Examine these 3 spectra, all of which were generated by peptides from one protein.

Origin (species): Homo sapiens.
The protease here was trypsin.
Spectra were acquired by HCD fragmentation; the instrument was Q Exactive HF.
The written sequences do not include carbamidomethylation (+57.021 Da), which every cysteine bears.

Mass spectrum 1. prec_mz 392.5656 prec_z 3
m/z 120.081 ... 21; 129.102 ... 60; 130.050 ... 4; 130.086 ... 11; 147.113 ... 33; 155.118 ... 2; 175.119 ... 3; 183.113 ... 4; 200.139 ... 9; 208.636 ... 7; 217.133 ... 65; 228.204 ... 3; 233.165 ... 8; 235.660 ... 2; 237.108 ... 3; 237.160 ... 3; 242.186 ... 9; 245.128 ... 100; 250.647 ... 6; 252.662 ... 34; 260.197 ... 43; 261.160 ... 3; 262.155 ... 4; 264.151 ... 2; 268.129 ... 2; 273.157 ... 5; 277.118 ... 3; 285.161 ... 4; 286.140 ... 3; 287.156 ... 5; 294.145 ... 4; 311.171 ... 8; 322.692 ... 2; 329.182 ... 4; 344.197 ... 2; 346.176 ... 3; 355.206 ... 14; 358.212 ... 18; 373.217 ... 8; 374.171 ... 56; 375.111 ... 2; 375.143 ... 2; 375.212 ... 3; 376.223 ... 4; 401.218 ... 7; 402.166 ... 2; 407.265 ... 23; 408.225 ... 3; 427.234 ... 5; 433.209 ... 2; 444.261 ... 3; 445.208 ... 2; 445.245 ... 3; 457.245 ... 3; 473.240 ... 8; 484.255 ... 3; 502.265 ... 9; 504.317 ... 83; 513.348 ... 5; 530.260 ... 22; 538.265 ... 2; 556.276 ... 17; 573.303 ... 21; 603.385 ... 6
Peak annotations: 147.11: y(1); 260.20: y(2); 407.27: y(3); 504.32: y(4); 252.66: y(4)^2+; 603.39: y(5); 200.14: b(2); 444.26: b(4); 573.30: b(5); 287.16: b(5)^2+; 129.10: y(1)-H2O; 130.09: y(1)-NH3; 242.19: y(2)-H2O; 183.11: b(2)-NH3; 427.23: b(4)-NH3; 556.28: b(5)-NH3; 217.13: internal PF-CO; 233.17: internal FL-CO; 245.13: internal PF; 261.16: internal FL; 277.12: internal FE; 344.20: internal VPF; 358.21: internal PFL; 374.17: internal PFE; 473.24: internal PFEV; 502.27: internal KPFE; 120.08: immonium F
Matches:
1) AKPFEVPFLK	firm

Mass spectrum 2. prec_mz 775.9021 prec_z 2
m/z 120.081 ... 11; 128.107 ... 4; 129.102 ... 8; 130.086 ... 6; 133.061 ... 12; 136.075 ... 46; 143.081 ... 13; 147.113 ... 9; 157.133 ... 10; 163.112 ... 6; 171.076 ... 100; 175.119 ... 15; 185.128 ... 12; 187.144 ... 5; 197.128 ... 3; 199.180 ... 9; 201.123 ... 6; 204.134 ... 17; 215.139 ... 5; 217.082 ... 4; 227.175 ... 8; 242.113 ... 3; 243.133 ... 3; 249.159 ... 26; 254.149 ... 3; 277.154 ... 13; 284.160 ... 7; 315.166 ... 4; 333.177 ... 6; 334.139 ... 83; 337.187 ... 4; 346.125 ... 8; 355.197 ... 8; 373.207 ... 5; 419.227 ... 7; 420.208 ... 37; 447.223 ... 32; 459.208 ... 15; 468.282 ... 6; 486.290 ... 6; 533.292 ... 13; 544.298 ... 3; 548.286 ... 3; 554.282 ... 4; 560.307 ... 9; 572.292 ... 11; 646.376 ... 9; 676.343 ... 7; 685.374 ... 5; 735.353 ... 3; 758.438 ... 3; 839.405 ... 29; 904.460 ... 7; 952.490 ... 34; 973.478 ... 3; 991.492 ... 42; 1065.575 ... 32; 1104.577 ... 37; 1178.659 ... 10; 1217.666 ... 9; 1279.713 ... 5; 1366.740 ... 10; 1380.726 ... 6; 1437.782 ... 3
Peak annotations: 147.11: y(1); 204.13: y(2); 333.18: y(3); 420.21: y(4); 533.29: y(5); 646.38: y(6); 904.46: y(8); 991.49: y(9); 1104.58: y(10); 1217.67: y(11); 1380.73: y(12); 171.08: b(1); 334.14: b(2); 447.22: b(3); 560.31: b(4); 129.10: y(1)-H2O; 130.09: y(1)-NH3; 315.17: y(3)-H2O; 973.48: y(9)-H2O; 143.08: a(1); 419.23: a(3); 199.18: internal II-CO; 201.12: internal IS; 215.14: internal EL-CO; 217.08: internal SE; 227.18: internal II; 243.13: internal EL; 249.16: internal YI-CO; 277.15: internal YI; 346.13: internal SEE; 459.21: internal ISEE; 136.08: immonium Y
Matches:
1) [Acetyl]-QYIISEELISEGK	good

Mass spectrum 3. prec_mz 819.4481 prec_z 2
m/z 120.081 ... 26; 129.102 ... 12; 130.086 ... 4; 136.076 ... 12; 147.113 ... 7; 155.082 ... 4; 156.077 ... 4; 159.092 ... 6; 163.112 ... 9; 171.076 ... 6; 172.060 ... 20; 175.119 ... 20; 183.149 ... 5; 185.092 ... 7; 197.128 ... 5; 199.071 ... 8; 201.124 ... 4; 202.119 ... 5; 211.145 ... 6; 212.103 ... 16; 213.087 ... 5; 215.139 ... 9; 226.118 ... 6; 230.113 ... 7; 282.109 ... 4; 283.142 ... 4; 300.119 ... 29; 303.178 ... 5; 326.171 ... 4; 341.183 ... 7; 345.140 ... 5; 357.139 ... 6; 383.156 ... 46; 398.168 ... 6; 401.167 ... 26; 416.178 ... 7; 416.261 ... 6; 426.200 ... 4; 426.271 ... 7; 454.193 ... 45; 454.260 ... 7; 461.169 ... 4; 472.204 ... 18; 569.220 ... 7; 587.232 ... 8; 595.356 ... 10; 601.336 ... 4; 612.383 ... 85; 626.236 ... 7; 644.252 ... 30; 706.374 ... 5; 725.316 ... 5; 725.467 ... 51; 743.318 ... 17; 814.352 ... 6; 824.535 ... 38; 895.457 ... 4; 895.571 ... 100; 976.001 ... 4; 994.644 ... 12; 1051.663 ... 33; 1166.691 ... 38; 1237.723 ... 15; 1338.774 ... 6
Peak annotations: 175.12: y(1); 303.18: y(2); 416.26: y(3); 612.38: y(5); 725.47: y(6); 824.54: y(7); 895.57: y(8); 994.64: y(9); 1051.66: y(10); 1166.69: y(11); 1237.72: y(12); 1338.77: y(13); 172.06: b(1); 300.12: b(2); 401.17: b(3); 472.20: b(4); 587.23: b(5); 644.25: b(6); 743.32: b(7); 814.35: b(8); 595.36: y(5)-NH3; 282.11: b(2)-H2O; 383.16: b(3)-H2O; 454.19: b(4)-H2O; 569.22: b(5)-H2O; 626.24: b(6)-H2O; 725.32: b(7)-H2O; 183.15: internal IP-CO; 197.13: internal PV; 202.12: internal QT-CO; 211.15: internal IP; 212.10: internal QT-H2O; 230.11: internal QT; 345.14: internal TADG; 416.18: internal QTAD
Matches:
1) [Acetyl]-EQTADGVAVIPVLQR	good

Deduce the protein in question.
ADP-sugar pyrophosphatase (NUDT5, Q9UKK9).

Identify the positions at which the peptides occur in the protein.
QYIISEELISEGK (15-27), EQTADGVAVIPVLQR (56-70), AKPFEVPFLK (209-218).

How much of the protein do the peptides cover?
In residues: 38 of 219, or 17%.